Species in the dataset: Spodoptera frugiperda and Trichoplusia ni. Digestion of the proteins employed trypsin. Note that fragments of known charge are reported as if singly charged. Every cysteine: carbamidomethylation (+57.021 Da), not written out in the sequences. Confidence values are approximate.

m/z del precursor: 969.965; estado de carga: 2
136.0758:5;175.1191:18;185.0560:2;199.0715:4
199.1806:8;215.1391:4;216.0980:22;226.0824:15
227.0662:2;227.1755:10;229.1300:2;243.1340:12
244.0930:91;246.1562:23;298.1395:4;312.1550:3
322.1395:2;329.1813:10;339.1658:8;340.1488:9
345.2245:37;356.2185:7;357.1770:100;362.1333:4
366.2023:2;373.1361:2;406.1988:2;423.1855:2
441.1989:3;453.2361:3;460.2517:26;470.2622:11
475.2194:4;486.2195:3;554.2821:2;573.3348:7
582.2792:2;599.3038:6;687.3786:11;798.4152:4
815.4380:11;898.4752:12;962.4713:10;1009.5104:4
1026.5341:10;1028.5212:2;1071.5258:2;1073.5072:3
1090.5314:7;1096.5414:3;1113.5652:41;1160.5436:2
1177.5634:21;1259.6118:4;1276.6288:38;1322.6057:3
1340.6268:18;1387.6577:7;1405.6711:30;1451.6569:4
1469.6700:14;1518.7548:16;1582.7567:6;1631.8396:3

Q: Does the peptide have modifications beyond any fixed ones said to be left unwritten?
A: Yes. Modification(s): oxidation on M9.

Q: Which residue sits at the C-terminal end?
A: R = arginine.

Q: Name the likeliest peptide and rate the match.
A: {"NELLEYSQM[Oxidation]QNIDVAR": "99%"}

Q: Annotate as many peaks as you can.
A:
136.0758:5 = imm Y;175.1191:18 = y1;185.0560:2 = n/a;199.0715:4 = n/a
199.1806:8 = internal LL-CO;215.1391:4 = internal EL-CO;216.0980:22 = a2;226.0824:15 = b2-H2O
227.0662:2 = b2-NH3;227.1755:10 = internal LL;229.1300:2 = y2-NH3;243.1340:12 = internal EL
244.0930:91 = b2;246.1562:23 = y2;298.1395:4 = n/a;312.1550:3 = n/a
322.1395:2 = n/a;329.1813:10 = a3;339.1658:8 = b3-H2O;340.1488:9 = b3-NH3
345.2245:37 = y3;356.2185:7 = internal ELL;357.1770:100 = b3;362.1333:4 = n/a
366.2023:2 = n/a;373.1361:2 = n/a;406.1988:2 = internal LEY;423.1855:2 = n/a
441.1989:3 = n/a;453.2361:3 = b4-NH3;460.2517:26 = y4;470.2622:11 = b4
475.2194:4 = n/a;486.2195:3 = n/a;554.2821:2 = n/a;573.3348:7 = y5
582.2792:2 = b5-NH3;599.3038:6 = b5;687.3786:11 = y6;798.4152:4 = y7-NH3
815.4380:11 = y7;898.4752:12 = y8-CH4SO;962.4713:10 = y8;1009.5104:4 = n/a
1026.5341:10 = y9-CH4SO;1028.5212:2 = n/a;1071.5258:2 = n/a;1073.5072:3 = y9-NH3
1090.5314:7 = y9;1096.5414:3 = n/a;1113.5652:41 = y10-CH4SO;1160.5436:2 = y10-NH3
1177.5634:21 = y10;1259.6118:4 = n/a;1276.6288:38 = y11-CH4SO;1322.6057:3 = y11-H2O
1340.6268:18 = y11;1387.6577:7 = n/a;1405.6711:30 = y12-CH4SO;1451.6569:4 = y12-H2O
1469.6700:14 = y12;1518.7548:16 = y13-CH4SO;1582.7567:6 = y13;1631.8396:3 = y14-CH4SO